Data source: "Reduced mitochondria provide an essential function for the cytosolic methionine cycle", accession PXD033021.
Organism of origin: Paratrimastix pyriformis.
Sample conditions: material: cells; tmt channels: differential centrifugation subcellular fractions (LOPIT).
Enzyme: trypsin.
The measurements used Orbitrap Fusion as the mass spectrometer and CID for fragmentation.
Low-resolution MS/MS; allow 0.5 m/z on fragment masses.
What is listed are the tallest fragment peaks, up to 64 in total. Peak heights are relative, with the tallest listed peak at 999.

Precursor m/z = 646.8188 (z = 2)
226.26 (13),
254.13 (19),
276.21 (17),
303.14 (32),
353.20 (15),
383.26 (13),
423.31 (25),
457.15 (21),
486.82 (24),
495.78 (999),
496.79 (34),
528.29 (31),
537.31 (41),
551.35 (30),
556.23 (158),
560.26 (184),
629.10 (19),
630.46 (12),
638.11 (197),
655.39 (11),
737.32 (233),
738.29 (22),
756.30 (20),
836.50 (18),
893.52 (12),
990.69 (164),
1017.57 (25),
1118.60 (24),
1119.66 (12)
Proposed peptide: [+42.0106]-MEPGVVTNFTR (very strong, 99%)
Molecular formula: C56H89N15O18S; Calculated monoisotopic mass: 1291.6231 Da; Precursor mass error: -0.0 ppm; Matched intensity: 92%; Bonds covered: 9 of 10; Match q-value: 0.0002; Stretches of unproven order: P3-G4
Peak labels:
- y2, 276.21
- b2, 303.14
- y3, 423.31
- b4, 457.15
- y9-H2O^2, 486.82
- y9^2, 495.78
- a5, 528.29
- y4, 537.31
- y10-H2O^2, 551.35
- b5, 556.23
- y10^2, 560.26
- p-H2O^2, 638.11
- b6, 655.39
- y6, 737.32
- b7, 756.30
- y9, 990.69
- b9, 1017.57
- b10, 1118.60